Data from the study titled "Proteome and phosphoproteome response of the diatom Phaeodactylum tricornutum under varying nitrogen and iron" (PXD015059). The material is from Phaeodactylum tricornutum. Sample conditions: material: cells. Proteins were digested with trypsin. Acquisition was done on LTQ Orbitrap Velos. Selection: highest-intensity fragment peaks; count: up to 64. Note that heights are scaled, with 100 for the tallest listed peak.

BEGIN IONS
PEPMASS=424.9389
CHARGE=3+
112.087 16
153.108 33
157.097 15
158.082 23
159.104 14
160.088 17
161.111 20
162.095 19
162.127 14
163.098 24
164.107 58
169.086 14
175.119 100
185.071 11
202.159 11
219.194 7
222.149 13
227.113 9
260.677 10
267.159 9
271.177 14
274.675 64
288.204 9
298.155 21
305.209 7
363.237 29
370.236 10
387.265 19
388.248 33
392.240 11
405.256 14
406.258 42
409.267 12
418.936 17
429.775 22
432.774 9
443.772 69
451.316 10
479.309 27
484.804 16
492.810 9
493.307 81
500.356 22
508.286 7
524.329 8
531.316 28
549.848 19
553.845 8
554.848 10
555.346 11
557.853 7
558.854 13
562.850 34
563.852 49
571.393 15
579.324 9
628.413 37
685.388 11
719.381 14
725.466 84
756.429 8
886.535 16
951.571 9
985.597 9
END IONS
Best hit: (+304.21)-SRPGALVLR (0.99)
Modified residues: an iTRAQ 8-plex tag on the N-terminus; Calculated monoisotopic mass: 1271.7981 Da; Precursor mass error: -2.5 ppm; Backbone bonds with an ion: 8 of 8; Source protein: PUM-HD domain-containing protein (PTTT1_LOCUS25098, A0A8J9S7U6); Protein positions: 462-470; Species: Phaeodactylum tricornutum; Residues whose order the peaks leave open: none
Fragment ions:
112.087 → immonium R-NH3
175.119 → y_1
271.177 → y_2-NH3
274.675 → b_2^2+
288.204 → y_2
305.209 → cleaved tag
363.237 → y_7^2+
387.265 → y_3
392.240 → b_1
418.936 → p-H2O^3+
432.774 → y_8-NH3^2+
443.772 → b_6^2+
484.804 → b_7-NH3^2+
493.307 → b_7^2+
500.356 → y_4
531.316 → b_2-NH3
549.848 → b_8^2+
571.393 → y_5
628.413 → y_6
685.388 → b_4-NH3
725.466 → y_7
756.429 → b_5-NH3
886.535 → b_6
985.597 → b_7